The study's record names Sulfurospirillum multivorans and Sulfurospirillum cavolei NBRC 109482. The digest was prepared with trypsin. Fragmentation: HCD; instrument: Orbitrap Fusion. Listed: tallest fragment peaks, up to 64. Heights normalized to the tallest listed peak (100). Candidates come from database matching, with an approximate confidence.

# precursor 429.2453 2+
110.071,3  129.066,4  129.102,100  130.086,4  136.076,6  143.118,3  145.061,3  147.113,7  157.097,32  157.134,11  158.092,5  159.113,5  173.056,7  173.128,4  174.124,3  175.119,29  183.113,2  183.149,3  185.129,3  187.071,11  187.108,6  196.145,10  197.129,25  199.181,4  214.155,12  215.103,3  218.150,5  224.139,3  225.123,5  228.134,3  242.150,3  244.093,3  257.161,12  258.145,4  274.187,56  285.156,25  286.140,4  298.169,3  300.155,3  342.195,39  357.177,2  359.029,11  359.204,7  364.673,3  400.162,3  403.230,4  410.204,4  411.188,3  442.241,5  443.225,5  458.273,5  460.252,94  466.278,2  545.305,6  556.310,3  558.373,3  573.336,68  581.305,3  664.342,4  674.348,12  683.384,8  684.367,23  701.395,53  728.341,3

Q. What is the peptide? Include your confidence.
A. {"GVQIGEVR": 0.99}

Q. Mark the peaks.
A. 129.102: a2; 157.097: b2; 158.092: y1-NH3; 175.119: y1; 187.071: GE internal; 214.155: QI-CO internal; 228.134: VQ internal; 242.150: QI internal; 257.161: a3; 274.187: y2; 285.156: b3; 286.140: GEV internal; 300.155: IGE internal; 342.195: y6-H2O^2; 403.230: y3; 442.241: y4-H2O; 443.225: y4-NH3; 460.252: y4; 556.310: y5-NH3; 573.336: y5; 684.367: y6-NH3; 701.395: y6

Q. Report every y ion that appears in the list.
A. y1, y2, y3, y4, y5 and y6.